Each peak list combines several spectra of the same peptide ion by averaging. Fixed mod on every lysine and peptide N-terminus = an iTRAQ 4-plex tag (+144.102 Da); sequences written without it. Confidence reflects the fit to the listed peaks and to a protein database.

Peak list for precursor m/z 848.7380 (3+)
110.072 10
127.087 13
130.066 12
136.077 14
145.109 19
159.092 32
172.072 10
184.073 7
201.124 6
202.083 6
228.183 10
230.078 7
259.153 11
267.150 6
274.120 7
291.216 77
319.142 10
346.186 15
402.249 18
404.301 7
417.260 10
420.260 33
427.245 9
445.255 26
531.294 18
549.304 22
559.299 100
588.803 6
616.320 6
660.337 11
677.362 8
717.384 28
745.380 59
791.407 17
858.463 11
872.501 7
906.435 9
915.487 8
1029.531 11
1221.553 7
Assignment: NSVNWLGNFFSNNDNQEEK
Match probability: 0.99
Also possible: none
Modified residues: only the fixed ones
Molecular formula: C105[13C]6H162N30[15N]2O37
Explained intensity: 85%
Bonds covered: 15 of 18
Order not shown by the fragments: S11-N13
Peak assignments: 559.299 -> b4; 291.216 -> y1; 745.380 -> b5; 420.260 -> y2; 159.092 -> imm(W); 717.384 -> a5; 445.255 -> b3; 549.304 -> y3; 145.109 -> whole tag; 402.249 -> y2-18; 531.294 -> y3-18; 791.407 -> y5; 346.186 -> b2; 858.463 -> b6; 259.153 -> b1; 1029.531 -> b8; 660.337 -> y4-17; 417.260 -> a3; 319.142 -> int. GNF; 172.072 -> int. GN; 427.245 -> b3-18; 906.435 -> y6; 915.487 -> b7; 677.362 -> y4; 1221.553 -> y9; 230.078 -> int. ND; 184.073 -> int. SN-18; 202.083 -> int. SN

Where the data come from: The sample material stems from Plasmodium falciparum. Dissociation method: HCD.